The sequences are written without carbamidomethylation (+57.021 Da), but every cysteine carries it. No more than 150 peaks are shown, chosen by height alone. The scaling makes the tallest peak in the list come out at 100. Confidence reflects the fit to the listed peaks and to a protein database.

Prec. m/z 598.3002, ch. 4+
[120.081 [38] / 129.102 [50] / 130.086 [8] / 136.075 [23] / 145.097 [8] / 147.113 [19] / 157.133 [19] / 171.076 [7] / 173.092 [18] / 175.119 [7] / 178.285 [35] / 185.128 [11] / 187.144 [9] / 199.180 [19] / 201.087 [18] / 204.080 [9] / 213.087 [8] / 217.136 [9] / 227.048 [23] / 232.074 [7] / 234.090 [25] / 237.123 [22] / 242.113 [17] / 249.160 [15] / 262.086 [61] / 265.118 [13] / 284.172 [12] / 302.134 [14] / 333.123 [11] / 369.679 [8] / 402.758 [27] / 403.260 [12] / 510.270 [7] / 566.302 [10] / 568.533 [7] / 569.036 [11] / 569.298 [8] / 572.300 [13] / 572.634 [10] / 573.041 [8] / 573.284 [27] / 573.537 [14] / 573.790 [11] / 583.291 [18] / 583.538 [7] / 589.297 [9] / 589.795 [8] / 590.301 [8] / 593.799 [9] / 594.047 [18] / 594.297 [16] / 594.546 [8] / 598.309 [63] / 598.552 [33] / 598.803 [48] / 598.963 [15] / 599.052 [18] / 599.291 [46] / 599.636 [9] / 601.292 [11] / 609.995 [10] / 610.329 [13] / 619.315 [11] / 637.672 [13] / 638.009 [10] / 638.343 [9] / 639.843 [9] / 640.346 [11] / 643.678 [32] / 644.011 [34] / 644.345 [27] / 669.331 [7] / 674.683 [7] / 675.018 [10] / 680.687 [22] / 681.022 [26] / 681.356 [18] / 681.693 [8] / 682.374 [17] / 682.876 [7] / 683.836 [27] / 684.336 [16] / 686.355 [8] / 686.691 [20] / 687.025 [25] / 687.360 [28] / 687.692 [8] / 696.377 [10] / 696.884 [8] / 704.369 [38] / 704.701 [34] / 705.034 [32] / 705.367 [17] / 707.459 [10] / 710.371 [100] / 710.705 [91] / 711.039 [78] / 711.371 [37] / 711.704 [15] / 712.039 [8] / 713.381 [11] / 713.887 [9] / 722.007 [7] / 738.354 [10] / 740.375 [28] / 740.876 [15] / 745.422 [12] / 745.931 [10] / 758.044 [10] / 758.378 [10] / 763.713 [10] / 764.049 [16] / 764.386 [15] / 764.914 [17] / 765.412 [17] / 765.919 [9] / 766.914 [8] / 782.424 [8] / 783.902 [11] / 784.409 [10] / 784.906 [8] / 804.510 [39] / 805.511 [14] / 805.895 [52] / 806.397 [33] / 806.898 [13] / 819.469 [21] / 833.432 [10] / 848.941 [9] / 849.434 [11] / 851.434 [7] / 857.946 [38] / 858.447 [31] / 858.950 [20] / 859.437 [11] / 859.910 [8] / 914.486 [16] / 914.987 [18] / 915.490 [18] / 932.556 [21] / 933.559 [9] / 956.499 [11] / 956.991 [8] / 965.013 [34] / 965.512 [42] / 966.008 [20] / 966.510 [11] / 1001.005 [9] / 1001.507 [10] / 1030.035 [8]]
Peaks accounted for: 710.371: y18+++; 710.705: y18+++ isotope; 711.039: y18+++ 2nd isotope; 262.086: b2; 129.102: y1-H2O; 965.512: y16++ isotope; 857.946: y14++; 711.371: y18+++ 3rd isotope; 644.011: y16+++ isotope; 965.013: y16++; 643.678: y16+++; 858.447: y14++ isotope; 687.360: y17+++ 2nd isotope; 644.345: y16+++ 2nd isotope; 687.025: y17+++ isotope; 234.090: a2; 858.950: y14++ 2nd isotope; 966.008: y16++ 2nd isotope; 686.691: y17+++; 147.113: y1; 915.490: y15++ 2nd isotope; 594.047: p-NH3++++; 914.987: y15++ isotope; 764.914: y12++; 765.412: y12++ isotope; 914.486: y15++; 594.297: p-NH3++++ isotope; 764.049: y19+++ isotope; 764.386: y19+++ 2nd isotope; 302.134: int(AET); 572.300: y14+++; 610.329: y15+++ isotope; 284.172: y2; 956.499: y16-NH3++; 640.346: y10++ isotope; 333.123: b3; 601.292: y4; 966.510: y16++ 3rd isotope; 849.434: y14-NH3++; 763.713: y19+++; 738.354: y5; 572.634: y14+++ isotope; 609.995: y15+++; 848.941: y14-H2O++; 765.919: y12++ 2nd isotope; 639.843: y10++; 593.799: p-H2O++++; 130.086: y1-NH3; 594.546: p-NH3++++ 2nd isotope; 369.679: y5++; 687.692: y17+++ 3rd isotope; 573.041: y19++++; 851.434: y6
Proposed peptide: TCAETLGEHIIKEGLHMWHK (confidence 99%)
Modifications: only the fixed ones
Molecular formula: C105H164N30O30S2
Error: +1.9 ppm
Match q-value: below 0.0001
Protein: A-kinase anchor protein 3 (Akap3, O88987)
Residues: 448-467
Observed mass: 2389.172 Da

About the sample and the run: The sample derives from Mus musculus. Recorded for this sample: material: chromatoid body from testis; genotype: control (Smg6 floxed, Ngn3-Cre negative); extract: DDX4 immunoprecipitation (chromatoid body isolation). The digestion used trypsin. Fragment spectra were generated by HCD and measured on LTQ Orbitrap Elite.